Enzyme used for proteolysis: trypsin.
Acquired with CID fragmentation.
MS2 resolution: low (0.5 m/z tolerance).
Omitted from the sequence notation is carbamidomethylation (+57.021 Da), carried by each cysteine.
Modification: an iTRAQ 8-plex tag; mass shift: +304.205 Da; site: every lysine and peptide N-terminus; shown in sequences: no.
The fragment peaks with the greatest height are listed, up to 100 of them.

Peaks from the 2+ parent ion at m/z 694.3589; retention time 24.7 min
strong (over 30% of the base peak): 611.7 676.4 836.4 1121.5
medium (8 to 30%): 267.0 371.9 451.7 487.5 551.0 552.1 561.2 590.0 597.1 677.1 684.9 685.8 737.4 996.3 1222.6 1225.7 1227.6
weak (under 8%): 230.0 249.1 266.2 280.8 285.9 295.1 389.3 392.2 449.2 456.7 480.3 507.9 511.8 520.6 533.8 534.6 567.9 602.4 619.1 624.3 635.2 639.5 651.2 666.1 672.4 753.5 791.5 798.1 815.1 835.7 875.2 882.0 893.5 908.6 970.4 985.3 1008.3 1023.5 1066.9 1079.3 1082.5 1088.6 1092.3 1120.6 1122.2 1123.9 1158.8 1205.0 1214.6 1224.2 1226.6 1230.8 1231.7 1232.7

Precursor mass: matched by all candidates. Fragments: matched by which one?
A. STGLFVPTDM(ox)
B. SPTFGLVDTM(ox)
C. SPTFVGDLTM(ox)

SPTFVGDLTM(ox), listed as C. Looking at matched b and y ions, we get 4 for A, 9 for B and 13 for C.

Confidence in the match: very high, 99%
Annotation: {"267.0": "y2", "392.2": "b1", "651.2": "y6", "737.4": "b4", "836.4": "b5", "893.5": "b6", "996.3": "y9", "1008.3": "b7", "1121.5": "b8", "1222.6": "b9"}